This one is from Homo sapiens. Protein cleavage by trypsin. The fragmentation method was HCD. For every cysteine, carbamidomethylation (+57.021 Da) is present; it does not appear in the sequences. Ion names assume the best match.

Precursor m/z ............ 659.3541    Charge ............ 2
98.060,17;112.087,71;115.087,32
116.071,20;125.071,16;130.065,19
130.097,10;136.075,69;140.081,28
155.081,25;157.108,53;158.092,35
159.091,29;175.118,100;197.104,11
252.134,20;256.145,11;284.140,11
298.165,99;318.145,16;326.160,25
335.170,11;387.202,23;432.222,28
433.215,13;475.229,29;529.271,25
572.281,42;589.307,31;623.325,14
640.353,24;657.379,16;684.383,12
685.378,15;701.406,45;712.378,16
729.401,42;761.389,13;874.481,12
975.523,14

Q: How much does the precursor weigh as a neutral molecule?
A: Taking the proton mass 1.00728 off the m/z and then multiplying by 2 gives 1316.694 Da.

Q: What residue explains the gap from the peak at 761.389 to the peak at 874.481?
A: The residue mass of leucine or isoleucine (L/I) is 113.084, which matches the gap of 113.092.

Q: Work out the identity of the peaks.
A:
175.12 y1 +R
589.31 y5
761.39 y7 +TA
874.48 y8 +L
975.52 y9 +T
729.40 b6
157.11 y1-H2O
158.09 y1-NH3
475.23 y4-NH3
572.28 y5-NH3
326.16 b2-NH3
640.35 b5-H2O
712.38 b6-NH3
701.41 a6
155.08 int PG
252.13 int PPG
318.15 int PGY
112.09 R-NH3 immonium
136.08 Y immonium
159.09 W immonium

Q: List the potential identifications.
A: RWTLTAPPGYR
Match probability: 0.99
Alternative assignments: none in contention